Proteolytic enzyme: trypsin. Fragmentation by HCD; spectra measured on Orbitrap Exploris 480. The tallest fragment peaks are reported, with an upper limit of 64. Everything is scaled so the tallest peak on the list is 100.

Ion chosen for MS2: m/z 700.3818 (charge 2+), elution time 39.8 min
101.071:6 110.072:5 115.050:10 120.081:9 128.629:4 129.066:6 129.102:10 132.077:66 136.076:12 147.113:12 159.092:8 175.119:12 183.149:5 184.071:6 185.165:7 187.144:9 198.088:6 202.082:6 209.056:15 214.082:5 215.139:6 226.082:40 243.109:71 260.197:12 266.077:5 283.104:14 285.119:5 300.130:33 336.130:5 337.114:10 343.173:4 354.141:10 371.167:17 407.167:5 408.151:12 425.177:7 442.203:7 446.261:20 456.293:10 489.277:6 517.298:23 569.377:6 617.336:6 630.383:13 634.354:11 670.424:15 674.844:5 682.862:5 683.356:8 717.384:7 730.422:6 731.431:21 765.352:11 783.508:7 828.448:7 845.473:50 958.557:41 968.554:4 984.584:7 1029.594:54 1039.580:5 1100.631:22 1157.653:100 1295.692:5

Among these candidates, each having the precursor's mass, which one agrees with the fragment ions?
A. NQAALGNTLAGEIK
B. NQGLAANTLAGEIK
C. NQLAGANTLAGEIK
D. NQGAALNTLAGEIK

Answer: D, NQGAALNTLAGEIK. b and y ion matches: 9 for A, 11 for B, 9 for C and 15 for D.

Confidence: confident
What each peak is:
* 147.113 = y1
* 260.197 = y2
* 446.261 = y4
* 517.298 = y5
* 630.383 = y6
* 731.431 = y7
* 845.473 = y8
* 958.557 = y9
* 1029.594 = y10
* 1100.631 = y11
* 1157.653 = y12
* 243.109 = b2
* 300.130 = b3
* 371.167 = b4
* 442.203 = b5
* 129.102 = y1-H2O
* 828.448 = y8-NH3
* 634.354 = y13-H2O^2
* 226.082 = b2-NH3
* 283.104 = b3-NH3
* 354.141 = b4-NH3
* 425.177 = b5-NH3
* 343.173 = a4
* 129.066 = int(GA)
* 187.144 = int(TL-CO)
* 215.139 = int(TL)
* 101.071 = Q immonium